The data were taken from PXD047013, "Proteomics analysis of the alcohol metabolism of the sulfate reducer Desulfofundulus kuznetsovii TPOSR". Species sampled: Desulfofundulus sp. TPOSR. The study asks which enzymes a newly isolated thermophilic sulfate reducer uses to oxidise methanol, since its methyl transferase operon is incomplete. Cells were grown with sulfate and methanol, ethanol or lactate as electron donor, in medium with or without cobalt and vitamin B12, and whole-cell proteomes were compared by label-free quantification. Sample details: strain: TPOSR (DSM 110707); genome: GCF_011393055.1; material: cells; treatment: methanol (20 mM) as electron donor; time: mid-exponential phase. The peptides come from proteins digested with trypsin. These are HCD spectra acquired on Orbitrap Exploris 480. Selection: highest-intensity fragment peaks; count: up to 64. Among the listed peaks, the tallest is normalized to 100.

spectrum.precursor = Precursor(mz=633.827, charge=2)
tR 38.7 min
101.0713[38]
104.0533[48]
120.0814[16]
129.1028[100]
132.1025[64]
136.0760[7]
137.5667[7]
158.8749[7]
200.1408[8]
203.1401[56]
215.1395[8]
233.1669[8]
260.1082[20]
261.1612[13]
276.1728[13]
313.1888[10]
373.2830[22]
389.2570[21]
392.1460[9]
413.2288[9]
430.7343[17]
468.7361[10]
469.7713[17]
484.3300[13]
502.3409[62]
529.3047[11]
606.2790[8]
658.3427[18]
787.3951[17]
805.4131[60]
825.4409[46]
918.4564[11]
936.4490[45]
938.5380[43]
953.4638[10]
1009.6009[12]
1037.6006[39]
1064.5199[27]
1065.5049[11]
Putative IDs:
1. AKTIDEFMQAL (confidence 0.99)
Elemental formula: C56H91N13O18S
Monoisotopic mass: 1265.6326 Da
Matched intensity: 50%
Backbone bonds with an ion: 7 of 10
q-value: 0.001
Protein: Uncharacterized protein (SAMN02745219_03542, A0A1M6MW30)
Position in protein: 73-83
Precursor neutral mass: 1265.639 Da
Order not shown by the fragments: A1-K2, T3-D5
Annotated peaks:
  101.0713 Imm-Q
  104.0533 Imm-M
  120.0814 Imm-F
  132.1025 y1
  200.1408 b2
  203.1401 y2
  215.1395 TI internal
  260.1082 MQ internal
  313.1888 y3-H2O
  392.1460 DEF internal
  468.7361 b8^2
  529.3047 b5
  658.3427 b6
  787.3951 b7-H2O
  805.4131 b7
  918.4564 b8-H2O
  936.4490 b8
  1064.5199 b9